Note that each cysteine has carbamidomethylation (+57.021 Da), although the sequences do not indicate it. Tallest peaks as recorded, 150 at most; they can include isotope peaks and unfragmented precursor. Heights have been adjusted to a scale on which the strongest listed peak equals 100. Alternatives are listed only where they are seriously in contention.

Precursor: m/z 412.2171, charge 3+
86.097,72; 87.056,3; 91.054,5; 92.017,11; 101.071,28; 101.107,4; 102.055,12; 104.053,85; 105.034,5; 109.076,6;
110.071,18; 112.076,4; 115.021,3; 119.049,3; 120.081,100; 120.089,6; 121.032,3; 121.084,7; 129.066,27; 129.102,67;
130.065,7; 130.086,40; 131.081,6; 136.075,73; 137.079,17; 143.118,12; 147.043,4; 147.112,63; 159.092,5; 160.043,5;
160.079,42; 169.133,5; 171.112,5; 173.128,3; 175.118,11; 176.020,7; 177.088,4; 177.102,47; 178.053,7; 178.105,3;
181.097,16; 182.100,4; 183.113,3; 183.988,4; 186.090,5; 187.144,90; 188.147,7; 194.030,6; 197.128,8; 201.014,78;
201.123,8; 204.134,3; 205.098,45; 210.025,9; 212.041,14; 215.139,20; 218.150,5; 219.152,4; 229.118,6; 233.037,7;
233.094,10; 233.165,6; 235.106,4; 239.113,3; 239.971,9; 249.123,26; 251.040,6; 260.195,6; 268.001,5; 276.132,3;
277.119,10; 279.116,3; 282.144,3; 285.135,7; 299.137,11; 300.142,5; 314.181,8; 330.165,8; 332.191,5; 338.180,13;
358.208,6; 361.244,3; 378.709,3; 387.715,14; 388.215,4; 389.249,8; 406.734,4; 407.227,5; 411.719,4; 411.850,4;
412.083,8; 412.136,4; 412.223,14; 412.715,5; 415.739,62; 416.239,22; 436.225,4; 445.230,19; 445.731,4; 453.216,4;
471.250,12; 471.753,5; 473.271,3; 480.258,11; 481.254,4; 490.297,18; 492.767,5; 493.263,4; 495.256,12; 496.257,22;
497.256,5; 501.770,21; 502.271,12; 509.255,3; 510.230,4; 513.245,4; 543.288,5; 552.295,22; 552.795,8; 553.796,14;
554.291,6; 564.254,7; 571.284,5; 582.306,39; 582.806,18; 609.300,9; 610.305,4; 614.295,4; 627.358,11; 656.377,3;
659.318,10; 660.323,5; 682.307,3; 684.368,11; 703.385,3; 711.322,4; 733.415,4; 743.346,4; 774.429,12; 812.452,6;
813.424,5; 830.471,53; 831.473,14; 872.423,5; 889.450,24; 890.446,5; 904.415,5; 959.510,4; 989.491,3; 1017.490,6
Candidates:
  AGFEPSRETLK (fairly high)
Elemental formula: C54H87N15O18
Theoretical neutral mass: 1233.6354 Da
Explained intensity: 36%
Measured neutral mass: 1233.629 Da
Order taken from the database: S6-E8
Marked peaks:
| m/z | ion |
|---|---|
| 86.097 | immonium L/I |
| 101.071 | a2 |
| 101.107 | immonium K |
| 102.055 | immonium E |
| 120.081 | immonium F |
| 121.084 | immonium F iso1 |
| 129.066 | b2 |
| 129.102 | y1-H2O |
| 130.086 | y1-NH3 |
| 147.112 | y1 |
| 260.195 | y2 |
| 276.132 | b3 |
| 358.208 | y6-H2O(2+) |
| 361.244 | y3 |
| 406.734 | y7-H2O(2+) |
| 407.227 | y7-NH3(2+) |
| 415.739 | y7(2+) |
| 416.239 | y7(2+) iso1 |
| 471.250 | y8-H2O(2+) |
| 471.753 | y8-H2O(2+) iso1 |
| 480.258 | y8(2+) |
| 553.796 | y9(2+) |
| 571.284 | internal-PSRET |
| 582.306 | y10(2+) |
| 582.806 | y10(2+) iso1 |
| 684.368 | internal-PSRETL |
| 733.415 | y6 |
| 812.452 | y7-H2O |
| 830.471 | y7 |
| 831.473 | y7 iso1 |
| 959.510 | y8 |

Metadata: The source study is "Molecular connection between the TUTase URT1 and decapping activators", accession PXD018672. The specimen is from Arabidopsis thaliana. The protease here was trypsin.